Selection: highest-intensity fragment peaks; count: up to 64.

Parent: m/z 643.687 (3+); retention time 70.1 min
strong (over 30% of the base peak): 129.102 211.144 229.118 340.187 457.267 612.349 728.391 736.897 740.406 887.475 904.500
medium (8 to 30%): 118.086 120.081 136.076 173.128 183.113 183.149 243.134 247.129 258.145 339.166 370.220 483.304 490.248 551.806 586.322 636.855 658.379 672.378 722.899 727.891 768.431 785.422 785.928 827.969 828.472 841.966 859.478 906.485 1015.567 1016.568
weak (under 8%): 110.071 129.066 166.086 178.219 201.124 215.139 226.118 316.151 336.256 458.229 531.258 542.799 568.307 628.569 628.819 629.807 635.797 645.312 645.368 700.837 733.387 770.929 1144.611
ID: RAAALEQFKSLGAEPLEV
Confidence: 0.99
PTMs: none | Elemental formula: C86H141N23O27 | Share of listed intensity explained: 74% | Protein match: NAD(P) transhydrogenase, mitochondrial (NNT, Q13423) | Neutral mass: 1928.039 Da
Marked peaks:
ion	m/z
y1	118.086
Imm-F	120.081
int. GA	129.066
int. SL-28	173.128
int. SL-18	183.113
int. PL-28	183.149
int. SL	201.124
int. PL	211.144
int. LE-28	215.139
y2-18	229.118
int. LE	243.134
y2	247.129
int. SLG	258.145
int. EPL	340.187
b4	370.220
y4	457.267
b5	483.304
b10-18^2	542.799
b10^2	551.806
y11-18^2	586.322
b6	612.349
b12^2	636.855
b13^2	672.378
b14-18^2	727.891
b14-17^2	728.391
b14^2	736.897
b7	740.406
b15^2	785.422
b15^2+i	785.928
b16^2	841.966
a8	859.478
b8	887.475
b17^2	906.485
b9	1015.567
b9+i	1016.568

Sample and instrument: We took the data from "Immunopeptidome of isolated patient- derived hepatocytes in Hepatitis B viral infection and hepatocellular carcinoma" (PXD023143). Sample origin: Homo sapiens. The study maps HLA class I peptides presented by primary hepatocytes isolated from liver tissue of patients with HBV infection and/or hepatocellular carcinoma, to find HBV-derived and tumour-associated antigen peptides for immunotherapy. Hepatocytes from tumour-free and tumour tissues were isolated without perfusion, HLA-I complexes were immunoprecipitated, and the eluted peptides were identified by LC-MS/MS. Sample conditions: extract: HLA-I bound peptides (immunoprecipitation). These are peptides measured without any protease digest. Instrument: Orbitrap Fusion Lumos, HCD.